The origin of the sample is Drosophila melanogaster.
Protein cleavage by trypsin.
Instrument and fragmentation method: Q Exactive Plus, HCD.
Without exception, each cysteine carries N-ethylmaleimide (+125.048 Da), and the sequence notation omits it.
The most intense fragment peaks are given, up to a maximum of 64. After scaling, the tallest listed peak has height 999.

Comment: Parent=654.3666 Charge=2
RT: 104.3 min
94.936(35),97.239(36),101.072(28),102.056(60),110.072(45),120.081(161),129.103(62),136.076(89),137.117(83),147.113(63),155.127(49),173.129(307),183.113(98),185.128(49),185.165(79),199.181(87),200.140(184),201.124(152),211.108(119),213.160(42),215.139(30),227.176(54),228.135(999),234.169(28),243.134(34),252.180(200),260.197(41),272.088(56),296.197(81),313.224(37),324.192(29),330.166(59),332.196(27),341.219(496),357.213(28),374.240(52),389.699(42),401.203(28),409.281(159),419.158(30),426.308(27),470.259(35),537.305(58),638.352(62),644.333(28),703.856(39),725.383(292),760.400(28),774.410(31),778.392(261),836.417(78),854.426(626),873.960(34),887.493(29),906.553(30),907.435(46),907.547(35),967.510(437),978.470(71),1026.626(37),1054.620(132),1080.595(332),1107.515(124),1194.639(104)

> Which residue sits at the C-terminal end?
It is lysine (K).

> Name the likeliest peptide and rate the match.
INLLESTYNLK, 0.99

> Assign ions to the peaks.
102.056 immonium E; 129.103 y1-H2O; 136.076 immonium Y; 147.113 y1; 199.181 int. LL-CO; 200.140 a2; 211.108 b2-NH3; 215.139 int. LE-CO; 227.176 int. LL; 228.135 b2; 243.134 int. LE; 260.197 y2; 313.224 a3; 324.192 b3-NH3; 330.166 int. LES; 341.219 b3; 357.213 y3-NH3; 374.240 y3; 470.259 int. NLLE; 537.305 y4; 638.352 y5; 725.383 y6; 836.417 y7-H2O; 854.426 y7; 967.510 y8; 1080.595 y9; 1194.639 y10